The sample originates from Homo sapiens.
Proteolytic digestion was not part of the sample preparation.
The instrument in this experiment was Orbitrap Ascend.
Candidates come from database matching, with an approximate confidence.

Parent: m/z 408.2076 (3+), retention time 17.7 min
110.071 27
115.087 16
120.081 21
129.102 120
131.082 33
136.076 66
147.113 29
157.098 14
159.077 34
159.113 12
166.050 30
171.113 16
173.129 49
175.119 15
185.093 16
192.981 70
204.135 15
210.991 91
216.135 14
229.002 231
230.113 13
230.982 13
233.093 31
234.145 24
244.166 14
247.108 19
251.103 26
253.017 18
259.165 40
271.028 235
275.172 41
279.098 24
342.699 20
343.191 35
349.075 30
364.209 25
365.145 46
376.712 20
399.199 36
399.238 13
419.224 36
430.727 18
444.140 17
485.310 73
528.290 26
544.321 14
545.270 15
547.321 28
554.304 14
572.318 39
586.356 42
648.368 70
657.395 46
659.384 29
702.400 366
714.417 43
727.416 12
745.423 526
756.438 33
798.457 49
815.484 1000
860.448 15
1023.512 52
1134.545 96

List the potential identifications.
AQYDPTKNASK (firm, 99%)

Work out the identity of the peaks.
{"y1-H2O": 129.102, "Y immonium": 136.076, "y1": 147.113, "y2-H2O": 216.135, "y2": 234.145, "y7-H2O++": 364.209, "y4": 419.224, "y8++": 430.727, "y5": 547.321, "y6": 648.368, "y7-H2O": 727.416, "y7": 745.423, "y8": 860.448, "y9": 1023.512, "y10-NH3": 1134.545}

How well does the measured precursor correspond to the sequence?
The calculated m/z is 408.2069, so the error is +1.6 ppm.

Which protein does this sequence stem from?
Tyrosine-protein kinase ITK/TSK (ITK, Q08881), residues 144 to 154.